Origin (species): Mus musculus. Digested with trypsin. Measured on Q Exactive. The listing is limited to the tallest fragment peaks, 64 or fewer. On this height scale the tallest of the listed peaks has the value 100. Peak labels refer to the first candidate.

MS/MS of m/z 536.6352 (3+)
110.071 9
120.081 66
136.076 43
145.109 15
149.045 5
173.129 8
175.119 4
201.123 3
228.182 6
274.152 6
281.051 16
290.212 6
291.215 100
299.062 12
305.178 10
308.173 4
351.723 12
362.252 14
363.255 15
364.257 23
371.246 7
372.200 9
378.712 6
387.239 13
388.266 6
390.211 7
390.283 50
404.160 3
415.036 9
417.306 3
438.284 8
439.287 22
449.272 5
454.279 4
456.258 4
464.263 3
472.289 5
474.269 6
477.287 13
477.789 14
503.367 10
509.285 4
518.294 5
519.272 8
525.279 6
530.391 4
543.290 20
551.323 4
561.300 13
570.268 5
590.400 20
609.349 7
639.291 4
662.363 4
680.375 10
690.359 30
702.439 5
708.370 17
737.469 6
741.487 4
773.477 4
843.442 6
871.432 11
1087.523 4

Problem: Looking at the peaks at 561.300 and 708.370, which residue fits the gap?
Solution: The spacing comes out at 147.070. That corresponds to phenylalanine (F), residue mass 147.068.

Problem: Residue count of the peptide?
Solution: Peptide length = 11 residues.

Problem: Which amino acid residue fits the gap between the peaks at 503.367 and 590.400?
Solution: Between the peaks lies a gap of 87.033, matching serine (S), for which the residue mass is 87.032.

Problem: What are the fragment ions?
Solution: 291.215 (y_1), 120.081 (Imm-F), 390.283 (y_2), 136.076 (Imm-Y), 690.359 (b_5-H2O), 543.290 (b_4-H2O), 590.400 (y_4), 708.370 (b_5), 145.109 (whole tag), 561.300 (b_4), 387.239 (b_2), 871.432 (b_6), 503.367 (y_3), 680.375 (a_5), 173.129 (LS-CO internal), 274.152 (b_1), 737.469 (y_5), 474.269 (b_3), 843.442 (a_6), 456.258 (b_3-H2O), 1087.523 (b_8-H2O), 201.123 (LS internal)

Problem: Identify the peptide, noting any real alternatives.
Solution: [iTRAQ4plex]-ELSSFYFSIVK[iTRAQ4plex]
ID confidence: 0.99
Alternatives: none found

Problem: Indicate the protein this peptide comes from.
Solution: Isoleucine--tRNA ligase, mitochondrial (Iars2, Q8BIJ6), residues 793 to 803.

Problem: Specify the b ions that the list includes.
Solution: b1, b2, b3, b4, b5 and b6.

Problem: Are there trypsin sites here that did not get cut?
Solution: None were missed.